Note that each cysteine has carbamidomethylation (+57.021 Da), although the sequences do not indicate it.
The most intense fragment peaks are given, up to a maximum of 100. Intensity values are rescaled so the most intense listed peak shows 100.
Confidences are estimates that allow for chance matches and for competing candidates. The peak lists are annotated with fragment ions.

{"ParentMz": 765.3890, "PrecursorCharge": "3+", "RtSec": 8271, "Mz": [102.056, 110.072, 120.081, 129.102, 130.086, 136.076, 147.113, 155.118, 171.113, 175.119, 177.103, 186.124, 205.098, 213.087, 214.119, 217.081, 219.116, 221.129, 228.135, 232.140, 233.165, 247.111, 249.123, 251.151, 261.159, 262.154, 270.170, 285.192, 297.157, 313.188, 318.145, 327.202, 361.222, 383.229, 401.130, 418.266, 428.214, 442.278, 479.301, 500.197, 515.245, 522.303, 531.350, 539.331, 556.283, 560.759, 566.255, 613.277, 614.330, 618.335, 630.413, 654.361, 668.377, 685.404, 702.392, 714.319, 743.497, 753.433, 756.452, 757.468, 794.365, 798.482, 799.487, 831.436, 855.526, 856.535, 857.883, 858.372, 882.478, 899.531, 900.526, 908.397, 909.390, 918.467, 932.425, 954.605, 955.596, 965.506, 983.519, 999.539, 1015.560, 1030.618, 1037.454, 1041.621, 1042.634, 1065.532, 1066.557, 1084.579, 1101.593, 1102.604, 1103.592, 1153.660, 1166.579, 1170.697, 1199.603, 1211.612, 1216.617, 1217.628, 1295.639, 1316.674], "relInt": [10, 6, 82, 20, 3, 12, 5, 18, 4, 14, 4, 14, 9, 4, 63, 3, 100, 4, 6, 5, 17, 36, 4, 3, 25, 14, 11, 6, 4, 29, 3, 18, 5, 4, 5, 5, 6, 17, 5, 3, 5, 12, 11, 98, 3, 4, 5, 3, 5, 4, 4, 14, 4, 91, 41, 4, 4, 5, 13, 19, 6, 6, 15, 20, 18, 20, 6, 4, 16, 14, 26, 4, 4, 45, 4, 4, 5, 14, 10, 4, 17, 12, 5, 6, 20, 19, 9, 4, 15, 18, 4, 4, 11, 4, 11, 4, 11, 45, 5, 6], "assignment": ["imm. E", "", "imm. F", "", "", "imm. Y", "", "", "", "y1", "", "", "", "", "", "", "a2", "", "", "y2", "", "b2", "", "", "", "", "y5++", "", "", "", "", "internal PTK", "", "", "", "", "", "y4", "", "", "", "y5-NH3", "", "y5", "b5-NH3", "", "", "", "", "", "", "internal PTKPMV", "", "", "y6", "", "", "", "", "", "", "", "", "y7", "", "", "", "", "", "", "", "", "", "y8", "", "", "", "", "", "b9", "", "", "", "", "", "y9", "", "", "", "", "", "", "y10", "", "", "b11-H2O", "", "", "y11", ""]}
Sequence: M[+15.9949]VPTKPMVVETFSEYPPLGR
Confidence in the match: probable
Also possible: MVPTKPM[+15.9949]VVETFSEYPPLGR (outside chance)
Positional isomers that this scan does not fully resolve.
Modified residues: oxidation on M1 | Formula: C104H164N24O30S2 | Theoretical neutral mass: 2293.1487 Da | Intensity explained: 41% | Backbone bonds with an ion: 11 of 19 | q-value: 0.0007 | Neutral mass: 2293.145 Da | Stretches of unproven order: M1-V2, P3-V9, P17-L18

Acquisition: Digested with trypsin. For these measurements the instrument was Q Exactive.